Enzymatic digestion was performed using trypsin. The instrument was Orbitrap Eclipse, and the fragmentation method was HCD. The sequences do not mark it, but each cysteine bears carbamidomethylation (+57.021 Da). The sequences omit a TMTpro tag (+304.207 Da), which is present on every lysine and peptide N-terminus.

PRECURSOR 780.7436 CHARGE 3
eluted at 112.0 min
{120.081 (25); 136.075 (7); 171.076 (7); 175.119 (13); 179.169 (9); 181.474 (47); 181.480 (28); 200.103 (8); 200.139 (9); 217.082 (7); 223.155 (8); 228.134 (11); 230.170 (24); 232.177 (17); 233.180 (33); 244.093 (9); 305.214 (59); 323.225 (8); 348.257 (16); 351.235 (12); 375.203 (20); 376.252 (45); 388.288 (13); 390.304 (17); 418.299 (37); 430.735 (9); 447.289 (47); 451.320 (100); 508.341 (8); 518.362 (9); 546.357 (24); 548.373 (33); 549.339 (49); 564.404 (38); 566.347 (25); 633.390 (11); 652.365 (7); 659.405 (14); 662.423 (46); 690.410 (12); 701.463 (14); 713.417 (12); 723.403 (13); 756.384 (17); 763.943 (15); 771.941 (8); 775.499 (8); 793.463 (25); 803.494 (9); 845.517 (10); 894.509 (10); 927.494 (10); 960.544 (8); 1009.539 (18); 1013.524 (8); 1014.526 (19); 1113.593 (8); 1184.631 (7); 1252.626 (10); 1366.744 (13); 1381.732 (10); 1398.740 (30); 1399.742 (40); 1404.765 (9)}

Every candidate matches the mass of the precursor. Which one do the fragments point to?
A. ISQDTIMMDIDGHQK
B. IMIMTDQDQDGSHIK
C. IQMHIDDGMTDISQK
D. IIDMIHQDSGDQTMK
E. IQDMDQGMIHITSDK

Choice B, IMIMTDQDQDGSHIK.

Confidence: 0.99
Interpreted peaks: {"y1": 451.320, "y2": 564.404, "y3": 701.463, "y3++": 351.235, "y5": 845.517, "y6": 960.544, "b1": 418.299, "b2": 549.339, "b3": 662.423, "b4": 793.463, "b5": 894.509, "b6": 1009.539, "b8": 1252.626, "a1": 390.304, "whole tag": 305.214}